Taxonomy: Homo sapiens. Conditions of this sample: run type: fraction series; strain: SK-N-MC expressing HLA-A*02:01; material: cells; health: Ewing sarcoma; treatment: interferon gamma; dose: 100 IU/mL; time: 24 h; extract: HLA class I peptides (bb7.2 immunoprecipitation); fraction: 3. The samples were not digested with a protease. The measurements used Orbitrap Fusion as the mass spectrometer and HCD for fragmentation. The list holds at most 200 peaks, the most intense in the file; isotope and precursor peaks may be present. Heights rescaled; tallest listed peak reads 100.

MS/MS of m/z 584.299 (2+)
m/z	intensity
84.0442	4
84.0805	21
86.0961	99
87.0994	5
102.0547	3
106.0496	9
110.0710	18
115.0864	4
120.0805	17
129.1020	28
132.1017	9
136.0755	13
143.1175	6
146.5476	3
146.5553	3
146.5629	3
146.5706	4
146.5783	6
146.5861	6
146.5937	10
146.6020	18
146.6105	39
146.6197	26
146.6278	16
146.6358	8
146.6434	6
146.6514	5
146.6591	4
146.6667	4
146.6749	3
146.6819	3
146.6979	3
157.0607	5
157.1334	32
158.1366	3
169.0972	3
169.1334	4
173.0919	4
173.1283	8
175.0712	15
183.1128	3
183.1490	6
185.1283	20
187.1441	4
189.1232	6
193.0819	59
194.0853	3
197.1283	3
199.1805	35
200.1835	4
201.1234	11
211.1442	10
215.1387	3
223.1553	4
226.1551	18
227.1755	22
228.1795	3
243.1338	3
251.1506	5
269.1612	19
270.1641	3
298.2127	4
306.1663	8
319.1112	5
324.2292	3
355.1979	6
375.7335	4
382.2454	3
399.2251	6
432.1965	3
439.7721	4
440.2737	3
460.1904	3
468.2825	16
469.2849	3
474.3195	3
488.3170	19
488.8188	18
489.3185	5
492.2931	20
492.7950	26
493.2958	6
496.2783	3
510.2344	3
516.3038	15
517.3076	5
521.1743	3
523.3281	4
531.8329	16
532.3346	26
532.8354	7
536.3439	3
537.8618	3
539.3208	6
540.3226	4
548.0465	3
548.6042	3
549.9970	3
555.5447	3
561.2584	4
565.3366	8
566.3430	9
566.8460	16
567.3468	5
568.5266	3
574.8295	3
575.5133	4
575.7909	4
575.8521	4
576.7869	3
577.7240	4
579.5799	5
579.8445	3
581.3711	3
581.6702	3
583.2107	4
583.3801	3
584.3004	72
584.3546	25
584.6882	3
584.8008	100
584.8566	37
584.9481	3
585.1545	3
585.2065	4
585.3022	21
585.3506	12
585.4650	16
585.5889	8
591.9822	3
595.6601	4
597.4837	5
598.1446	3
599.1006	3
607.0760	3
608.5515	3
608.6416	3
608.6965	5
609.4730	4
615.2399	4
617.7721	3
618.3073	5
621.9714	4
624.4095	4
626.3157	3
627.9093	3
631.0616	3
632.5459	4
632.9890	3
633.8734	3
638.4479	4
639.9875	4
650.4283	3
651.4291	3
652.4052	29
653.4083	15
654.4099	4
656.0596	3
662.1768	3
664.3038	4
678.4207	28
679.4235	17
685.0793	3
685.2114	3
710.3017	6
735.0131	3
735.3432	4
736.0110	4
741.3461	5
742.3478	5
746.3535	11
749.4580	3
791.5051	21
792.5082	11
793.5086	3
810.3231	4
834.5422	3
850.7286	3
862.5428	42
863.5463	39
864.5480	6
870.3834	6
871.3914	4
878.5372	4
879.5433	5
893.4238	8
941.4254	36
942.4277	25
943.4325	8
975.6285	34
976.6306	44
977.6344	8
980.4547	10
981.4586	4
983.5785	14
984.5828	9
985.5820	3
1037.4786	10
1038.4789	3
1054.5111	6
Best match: LLAEDDELHL - near certain, 99%
Modifications: none | Calculated mass: 1166.5819 Da | Intensity explained: 25% | Cleavages seen: 8 of 9 | Source protein: 3-keto-steroid reductase/17-beta-hydroxysteroid dehydrogenase 7 (HSD17B7, P56937)
Fragment annotation:
84.0442,imm. E-H2O
86.0961,imm. L/I
87.0994,imm. L/I iso1
102.0547,imm. E
110.0710,imm. H
132.1017,y1
199.1805,a2
200.1835,a2 iso1
227.1755,b2
228.1795,b2 iso1
251.1506,y2-H2O
269.1612,y2
270.1641,y2 iso1
298.2127,b3
382.2454,y3
575.7909,precursor-NH3²⁺
584.3004,precursor²⁺
584.8008,precursor²⁺ iso1
626.3157,y5
741.3461,y6
870.3834,y7
871.3914,y7 iso1
941.4254,y8
942.4277,y8 iso1
943.4325,y8 iso2
1054.5111,y9
Likely co-fragmented peptide: RLMETDFSGL (2+, m/z 584.79): y2 189.1232, b6 746.3535, b7 893.4238, b8 980.4547, b9 1037.4786